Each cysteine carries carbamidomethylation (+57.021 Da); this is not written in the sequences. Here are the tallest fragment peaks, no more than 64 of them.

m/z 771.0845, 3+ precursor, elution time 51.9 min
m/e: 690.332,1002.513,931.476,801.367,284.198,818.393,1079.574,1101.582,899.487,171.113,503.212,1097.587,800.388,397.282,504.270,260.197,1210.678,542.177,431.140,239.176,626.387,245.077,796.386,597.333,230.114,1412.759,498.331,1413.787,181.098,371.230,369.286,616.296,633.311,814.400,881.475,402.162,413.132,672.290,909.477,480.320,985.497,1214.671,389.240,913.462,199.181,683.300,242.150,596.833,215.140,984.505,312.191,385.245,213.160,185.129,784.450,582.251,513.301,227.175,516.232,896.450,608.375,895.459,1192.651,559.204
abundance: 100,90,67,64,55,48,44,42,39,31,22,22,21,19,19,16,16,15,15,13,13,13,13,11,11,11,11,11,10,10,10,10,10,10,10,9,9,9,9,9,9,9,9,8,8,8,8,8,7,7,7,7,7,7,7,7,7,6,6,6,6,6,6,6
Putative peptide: VAIITQGTDPTLVAIQGEDEIK (confident, 99%)
Modified residues: none
Monoisotopic mass: 2310.2319 Da
Mass error: -0.1 ppm
Bond coverage: 16 of 21
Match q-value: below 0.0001
Species: Gibberella zeae
Neutral mass: 2310.232 Da
Order not shown by the fragments: V1-A2, G7-D9, P10-T11, I21-K22
Annotation: {"b2": 171.113, "int(AI)": 185.129, "int(II-CO)": 199.181, "int(LV)": 213.160, "int(IT)": 215.140, "int(II)": 227.175, "int(TQ)": 230.114, "int(IQ)": 242.150, "int(ED)": 245.077, "y2": 260.197, "b3": 284.198, "int(PTL)": 312.191, "a4": 369.286, "y3-H2O": 371.230, "int(TLVA)": 385.245, "y3": 389.240, "b4": 397.282, "int(QGTD)": 402.162, "int(GEDE)": 431.140, "b5-H2O": 480.320, "b5": 498.331, "y4": 504.270, "b6-H2O": 608.375, "b6": 626.387, "y5": 633.311, "y6": 690.332, "y7-H2O": 800.388, "y7-NH3": 801.367, "y7": 818.393, "b9-H2O": 881.475, "b9": 899.487, "y8-H2O": 913.462, "y8": 931.476, "y9-H2O": 984.505, "y9": 1002.513, "b11-H2O": 1079.574, "b11": 1097.587, "y10": 1101.582, "b12-H2O": 1192.651, "b12": 1210.678, "y11": 1214.671, "y13": 1412.759}

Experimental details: Organism(s): Fusarium graminearum. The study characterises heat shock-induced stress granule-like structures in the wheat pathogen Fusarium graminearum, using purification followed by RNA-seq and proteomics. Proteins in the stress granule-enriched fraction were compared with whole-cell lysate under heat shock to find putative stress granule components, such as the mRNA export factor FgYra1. Experimental condition: extract: stress granule-enriched fraction. The enzyme used for digestion was trypsin. Tandem mass spectra were obtained on Q Exactive.